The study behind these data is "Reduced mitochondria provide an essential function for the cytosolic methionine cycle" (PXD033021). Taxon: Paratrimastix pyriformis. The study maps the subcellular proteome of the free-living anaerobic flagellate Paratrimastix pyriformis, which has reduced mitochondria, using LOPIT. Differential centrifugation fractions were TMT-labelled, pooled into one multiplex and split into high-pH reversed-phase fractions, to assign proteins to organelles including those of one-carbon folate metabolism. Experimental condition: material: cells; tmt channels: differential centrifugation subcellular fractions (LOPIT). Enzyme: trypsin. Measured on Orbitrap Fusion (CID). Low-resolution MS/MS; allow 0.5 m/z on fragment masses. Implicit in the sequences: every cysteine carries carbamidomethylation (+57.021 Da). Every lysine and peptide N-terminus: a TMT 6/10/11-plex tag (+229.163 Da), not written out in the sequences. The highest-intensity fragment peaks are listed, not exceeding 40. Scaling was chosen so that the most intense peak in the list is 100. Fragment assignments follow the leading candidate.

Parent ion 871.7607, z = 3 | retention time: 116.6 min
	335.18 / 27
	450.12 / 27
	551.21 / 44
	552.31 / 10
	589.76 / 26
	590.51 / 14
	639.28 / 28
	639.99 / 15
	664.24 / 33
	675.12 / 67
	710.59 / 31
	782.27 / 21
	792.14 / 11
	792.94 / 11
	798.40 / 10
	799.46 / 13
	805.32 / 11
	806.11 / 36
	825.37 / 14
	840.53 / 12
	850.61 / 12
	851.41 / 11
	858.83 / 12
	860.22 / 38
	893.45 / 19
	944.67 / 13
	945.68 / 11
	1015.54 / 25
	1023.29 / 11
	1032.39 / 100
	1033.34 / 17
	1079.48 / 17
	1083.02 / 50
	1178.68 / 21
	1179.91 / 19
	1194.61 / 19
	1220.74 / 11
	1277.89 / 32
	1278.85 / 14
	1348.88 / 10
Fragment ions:
* 335.18 = y2
* 450.12 = y3
* 551.21 = y4
* 664.24 = y5
* 893.45 = y7
* 1079.48 = y9
* 1194.61 = y10
* 944.67 = b7
* 1178.68 = b9
* 1277.89 = b10
* 1348.88 = b11
* 675.12 = b11^2+
* 710.59 = b12^2+
* 1032.39 = b18^2+
* 1083.02 = b19^2+
* 1023.29 = b18-18^2+
* 1015.54 = b8 or y19^2+
* 552.31 = y4 M+1
* 1278.85 = b10 M+1
Rank 1: LLQSASDAYVAADGETQLTDCR
Reliability: confident
Molecular formula: C106[13C]4H178N29[15N]O41S
Bond coverage: 11 of 21
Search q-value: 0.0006
Measured neutral mass: 2612.260 Da
Specificity: one end was not made by the enzyme
Residues the ladder does not order: L1-D7, A8-Y9, G14-E15, T16-Q17, C21-R22